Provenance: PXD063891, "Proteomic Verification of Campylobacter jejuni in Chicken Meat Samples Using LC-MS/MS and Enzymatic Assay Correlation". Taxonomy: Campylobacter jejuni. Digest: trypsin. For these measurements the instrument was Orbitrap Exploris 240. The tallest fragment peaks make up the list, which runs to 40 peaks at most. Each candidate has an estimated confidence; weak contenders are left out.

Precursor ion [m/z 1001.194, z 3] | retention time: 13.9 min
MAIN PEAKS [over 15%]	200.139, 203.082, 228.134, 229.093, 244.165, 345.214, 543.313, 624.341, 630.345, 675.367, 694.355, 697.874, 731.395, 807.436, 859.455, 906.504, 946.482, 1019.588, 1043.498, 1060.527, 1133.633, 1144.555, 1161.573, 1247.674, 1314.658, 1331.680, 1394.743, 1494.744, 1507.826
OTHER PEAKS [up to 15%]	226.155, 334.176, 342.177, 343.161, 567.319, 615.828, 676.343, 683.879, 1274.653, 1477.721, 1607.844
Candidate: NIDLTHIVINNFIYGLTNSQTSPTTPK 99%
Modified residues: none; Intensity explained: 96%; Cleavages seen: 21 of 26; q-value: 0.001; Stretches of unproven order: N1-I2, L4-H6, P23-T24, P26-K27
Ion assignments: 200.139 a2; 226.155 y2-H2O; 228.134 b2; 229.093 internal NN; 244.165 y2; 334.176 internal IYG; 342.177 internal INN; 343.161 b3; 345.214 y3; 543.313 y5; 567.319 b10++; 615.828 b11-NH3++; 624.341 b11++; 630.345 y6; 676.343 b6-H2O; 694.355 b6; 697.874 b12++; 731.395 y7; 807.436 b7; 859.455 y8; 906.504 b8; 946.482 y9; 1019.588 b9; 1043.498 y10-NH3; 1060.527 y10; 1133.633 b10; 1144.555 y11-NH3; 1161.573 y11; 1247.674 b11; 1274.653 y12; 1314.658 y13-NH3; 1331.680 y13; 1394.743 b12; 1477.721 y14-NH3; 1494.744 y14; 1507.826 b13